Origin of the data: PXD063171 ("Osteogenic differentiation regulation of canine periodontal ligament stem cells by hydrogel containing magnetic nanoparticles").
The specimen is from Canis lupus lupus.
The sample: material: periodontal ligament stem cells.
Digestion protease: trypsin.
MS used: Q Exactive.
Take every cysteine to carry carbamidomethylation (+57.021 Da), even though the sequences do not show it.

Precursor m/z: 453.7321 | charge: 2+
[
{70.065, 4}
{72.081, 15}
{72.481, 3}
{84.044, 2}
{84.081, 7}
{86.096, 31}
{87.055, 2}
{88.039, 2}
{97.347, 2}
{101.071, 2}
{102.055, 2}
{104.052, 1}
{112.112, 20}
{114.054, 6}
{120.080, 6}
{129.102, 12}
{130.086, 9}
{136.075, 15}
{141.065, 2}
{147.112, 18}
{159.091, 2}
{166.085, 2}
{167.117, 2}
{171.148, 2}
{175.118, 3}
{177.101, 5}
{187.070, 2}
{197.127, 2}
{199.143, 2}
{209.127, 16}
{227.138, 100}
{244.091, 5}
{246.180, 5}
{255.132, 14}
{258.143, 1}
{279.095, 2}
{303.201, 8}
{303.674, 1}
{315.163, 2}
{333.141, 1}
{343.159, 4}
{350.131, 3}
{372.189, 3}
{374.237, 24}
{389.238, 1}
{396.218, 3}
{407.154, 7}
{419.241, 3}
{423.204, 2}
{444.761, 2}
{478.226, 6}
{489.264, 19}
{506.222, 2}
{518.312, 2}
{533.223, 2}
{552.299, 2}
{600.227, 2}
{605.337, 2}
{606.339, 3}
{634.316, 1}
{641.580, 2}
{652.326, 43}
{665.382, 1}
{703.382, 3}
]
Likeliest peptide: (+26)-DLYDAGVK [80%]; else other [20%]
Fragment ions:
- 72.081: immonium V
- 84.081: immonium K-NH3
- 86.096: immonium L/I
- 88.039: immonium D
- 114.054: a1
- 129.102: y1-H2O
- 130.086: y1-NH3
- 136.075: immonium Y
- 147.112: y1
- 187.070: internal-DA
- 227.138: a2
- 244.091: internal-DAG
- 246.180: y2
- 255.132: b2
- 279.095: internal-YD
- 303.201: y3
- 343.159: internal-DAGV
- 350.131: internal-YDA
- 374.237: y4
- 407.154: internal-YDAG
- 489.264: y5
- 533.223: b4
- 634.316: y6-H2O
- 652.326: y6